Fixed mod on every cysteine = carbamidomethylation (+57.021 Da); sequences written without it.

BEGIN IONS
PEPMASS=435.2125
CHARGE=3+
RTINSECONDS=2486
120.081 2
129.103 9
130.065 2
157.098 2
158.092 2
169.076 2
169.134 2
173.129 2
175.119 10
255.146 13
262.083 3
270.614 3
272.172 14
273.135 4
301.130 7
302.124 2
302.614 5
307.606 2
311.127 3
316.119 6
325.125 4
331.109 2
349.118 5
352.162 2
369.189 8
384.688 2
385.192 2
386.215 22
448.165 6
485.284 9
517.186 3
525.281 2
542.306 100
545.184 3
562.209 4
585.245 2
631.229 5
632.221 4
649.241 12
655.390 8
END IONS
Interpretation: NWM(ox)NSLGVNPR (near certain)
Mods: oxidation on M3
Elemental formula: C55H86N18O17S
Theoretical neutral mass: 1302.6139 Da
Cleavages seen: 9 of 10
Source protein: Plastin-2 (LCP1, P13796)
Species: Homo sapiens
Order taken from the database: N1-W2
Fragment assignments: 175.12 y1; 272.17 y2; 386.22 y3; 485.28 y4; 542.31 y5; 655.39 y6; 301.13 b2; 448.17 b3; 562.21 b4; 649.24 b5; 158.09 y1-NH3; 255.15 y2-NH3; 369.19 y3-NH3; 525.28 y5-NH3; 545.18 b4-NH3; 585.25 b5-CH4SO; 631.23 b5-H2O; 632.22 b5-NH3; 273.14 a2; 129.10 int(GV-CO); 157.10 int(GV); 331.11 int(M(ox)NS-H2O); 349.12 int(M(ox)NS)

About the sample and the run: Organism of origin: Homo sapiens. The digest was prepared with trypsin. The spectra were recorded with HCD fragmentation.